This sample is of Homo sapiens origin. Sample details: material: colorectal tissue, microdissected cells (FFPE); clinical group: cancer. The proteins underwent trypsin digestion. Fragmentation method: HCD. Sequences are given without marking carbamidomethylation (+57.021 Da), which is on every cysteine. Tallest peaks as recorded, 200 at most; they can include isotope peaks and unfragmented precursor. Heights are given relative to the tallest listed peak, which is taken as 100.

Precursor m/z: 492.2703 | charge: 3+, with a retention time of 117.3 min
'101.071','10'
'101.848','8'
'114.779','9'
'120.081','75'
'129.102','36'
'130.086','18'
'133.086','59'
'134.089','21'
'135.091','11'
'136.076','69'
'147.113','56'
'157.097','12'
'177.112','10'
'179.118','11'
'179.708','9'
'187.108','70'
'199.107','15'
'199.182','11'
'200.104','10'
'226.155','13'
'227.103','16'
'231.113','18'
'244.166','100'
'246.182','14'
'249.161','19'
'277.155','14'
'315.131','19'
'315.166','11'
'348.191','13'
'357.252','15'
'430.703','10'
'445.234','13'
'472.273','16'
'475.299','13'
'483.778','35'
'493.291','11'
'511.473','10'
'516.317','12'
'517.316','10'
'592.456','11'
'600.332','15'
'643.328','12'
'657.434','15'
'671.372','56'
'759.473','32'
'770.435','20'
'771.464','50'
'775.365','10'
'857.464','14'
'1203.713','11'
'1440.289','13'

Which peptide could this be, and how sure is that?
IYVGNASVAQDIPK
Reliability: confident

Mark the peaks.
244.166 y2, 136.076 Imm-Y, 147.113 y1, 671.372 y6, 129.102 y1-18, 770.435 y7, 249.161 a2, 315.131 int. AQD, 130.086 y1-17, 472.273 y4, 357.252 y3, 600.332 y5, 277.155 b2, 857.464 y8, 226.155 y2-18, 101.071 Imm-Q